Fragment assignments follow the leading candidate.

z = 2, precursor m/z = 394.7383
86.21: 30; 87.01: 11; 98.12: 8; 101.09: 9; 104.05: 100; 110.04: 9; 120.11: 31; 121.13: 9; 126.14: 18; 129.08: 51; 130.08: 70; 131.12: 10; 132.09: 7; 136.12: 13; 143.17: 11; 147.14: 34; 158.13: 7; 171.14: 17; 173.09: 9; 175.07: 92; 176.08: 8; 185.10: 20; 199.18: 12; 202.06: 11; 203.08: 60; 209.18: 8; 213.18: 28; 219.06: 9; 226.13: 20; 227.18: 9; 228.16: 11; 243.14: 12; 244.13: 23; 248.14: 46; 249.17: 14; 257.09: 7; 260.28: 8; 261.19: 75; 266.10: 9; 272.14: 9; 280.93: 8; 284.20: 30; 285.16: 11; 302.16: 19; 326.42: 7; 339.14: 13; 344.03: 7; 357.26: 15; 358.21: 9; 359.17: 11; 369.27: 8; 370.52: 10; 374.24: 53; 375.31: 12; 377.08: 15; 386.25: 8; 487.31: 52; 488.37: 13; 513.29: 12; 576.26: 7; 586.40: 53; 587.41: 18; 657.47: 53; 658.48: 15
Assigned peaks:
- Imm-L/I, 86.21
- y1-H2O+, 129.08
- y1+, 147.14
- a2+, 175.07
- b2-H2O+, 185.10
- b2+, 203.08
- y2-H2O+, 243.14
- y2-NH3+ or y4++, 244.13
- y2+, 261.19
- b3-H2O+, 284.20
- b3+, 302.16
- y3-NH3+, 357.26
- y3+, 374.24
- y3+ 13C, 375.31
- y4+, 487.31
- y4+ 13C, 488.37
- y5+, 586.40
- y5+ 13C, 587.41
- y6+, 657.47
- y6+ 13C, 658.48
Peptide: MAVLLNK
Est. probability: 99%
Other candidates: none in contention
Modifications: none
Molecular formula: C35H65N9O9S
Precursor error: -0.7 ppm
Explained intensity: 52%
Bonds covered: 6 of 6
Measured neutral mass: 787.462 Da
Order taken from the database: none

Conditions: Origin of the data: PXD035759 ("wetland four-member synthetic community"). Conditions of this sample: organism: Ruminiclostridium cellulolyticum + Desulfovibrio vulgaris + Methanospirillum hungatei + Methanosaeta concilii; strain: H10 + Hildenborough + JF-1 + GP6; material: cells (quad-culture cell pellet); medium: modified VM medium with 10 g/L cellulose. Protease for the digest: trypsin. The instrument was LTQ Orbitrap Elite, and the fragmentation method was HCD. Fragments were measured at unit resolution, so match them within 0.5 m/z.